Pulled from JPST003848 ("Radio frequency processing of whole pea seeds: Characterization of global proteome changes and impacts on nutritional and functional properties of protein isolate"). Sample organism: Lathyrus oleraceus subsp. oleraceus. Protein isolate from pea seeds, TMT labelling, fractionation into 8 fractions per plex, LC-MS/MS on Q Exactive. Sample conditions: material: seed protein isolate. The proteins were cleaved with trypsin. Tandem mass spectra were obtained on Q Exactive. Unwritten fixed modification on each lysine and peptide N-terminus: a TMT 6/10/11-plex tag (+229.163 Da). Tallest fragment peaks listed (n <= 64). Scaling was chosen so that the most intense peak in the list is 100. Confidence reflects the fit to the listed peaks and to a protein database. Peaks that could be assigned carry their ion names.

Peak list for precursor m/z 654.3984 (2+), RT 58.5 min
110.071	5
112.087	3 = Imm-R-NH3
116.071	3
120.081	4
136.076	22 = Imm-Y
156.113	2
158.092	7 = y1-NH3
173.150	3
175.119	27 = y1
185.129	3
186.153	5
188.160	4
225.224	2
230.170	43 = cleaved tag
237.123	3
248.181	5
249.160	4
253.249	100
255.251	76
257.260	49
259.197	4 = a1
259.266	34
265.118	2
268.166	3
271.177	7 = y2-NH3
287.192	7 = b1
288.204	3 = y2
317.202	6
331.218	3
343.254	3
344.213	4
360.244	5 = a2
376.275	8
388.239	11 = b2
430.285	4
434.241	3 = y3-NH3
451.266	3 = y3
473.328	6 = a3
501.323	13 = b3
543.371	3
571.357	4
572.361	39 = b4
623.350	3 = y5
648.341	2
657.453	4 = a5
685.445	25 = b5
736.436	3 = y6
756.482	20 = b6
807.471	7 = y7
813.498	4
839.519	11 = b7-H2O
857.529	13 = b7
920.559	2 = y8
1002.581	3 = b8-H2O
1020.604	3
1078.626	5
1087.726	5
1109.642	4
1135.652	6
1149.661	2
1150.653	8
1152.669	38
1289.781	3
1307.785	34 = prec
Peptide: GTIALATYLR - 99%
Modifications: only the fixed ones
Elemental formula: C57[13C]4H103N14[15N]O16
Calculated monoisotopic mass: 1306.7812 Da
Mass error: +0.8 ppm
Intensity explained: 44%
Cleavages seen: 9 of 9
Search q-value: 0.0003
Precursor neutral mass: 1306.782 Da
Residues the ladder does not order: none